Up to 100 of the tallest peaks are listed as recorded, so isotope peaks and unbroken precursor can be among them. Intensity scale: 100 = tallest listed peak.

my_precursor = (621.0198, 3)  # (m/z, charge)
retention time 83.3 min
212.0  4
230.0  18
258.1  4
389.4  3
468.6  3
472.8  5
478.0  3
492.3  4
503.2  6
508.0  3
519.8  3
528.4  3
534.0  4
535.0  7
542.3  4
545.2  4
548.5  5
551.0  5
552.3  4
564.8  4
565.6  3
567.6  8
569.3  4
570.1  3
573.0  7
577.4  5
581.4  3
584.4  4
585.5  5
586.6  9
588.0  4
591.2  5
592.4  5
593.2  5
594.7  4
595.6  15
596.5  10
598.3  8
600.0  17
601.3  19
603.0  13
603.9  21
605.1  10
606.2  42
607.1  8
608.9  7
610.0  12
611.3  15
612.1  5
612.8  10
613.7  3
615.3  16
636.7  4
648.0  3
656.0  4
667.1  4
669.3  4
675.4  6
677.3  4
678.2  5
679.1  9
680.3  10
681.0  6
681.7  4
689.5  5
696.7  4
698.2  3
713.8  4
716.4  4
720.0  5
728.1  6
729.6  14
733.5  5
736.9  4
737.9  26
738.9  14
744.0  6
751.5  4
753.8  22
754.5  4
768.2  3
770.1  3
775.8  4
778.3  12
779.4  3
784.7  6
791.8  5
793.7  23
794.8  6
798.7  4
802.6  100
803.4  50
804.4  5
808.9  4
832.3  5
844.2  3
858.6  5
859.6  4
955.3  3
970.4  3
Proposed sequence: [+57.0215]-SIEDLLKNIVKEQFK - leaning
Peak assignments: 551.0 [y4]; 679.1 [y5 +K]; 778.3 [y6 +V]; 680.3 [y11^2]; 737.9 [y12^2 +D]; 802.6 [y13^2 +E]; 258.1 [b2 +[+57.0215]-SI]; 970.4 [b8]; 230.0 [a2]; 779.4 [y6 13C]

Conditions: The protein sample was treated with trypsin for digestion. Method used for fragmentation: CID. Fragment m/z values are accurate only to about 0.5.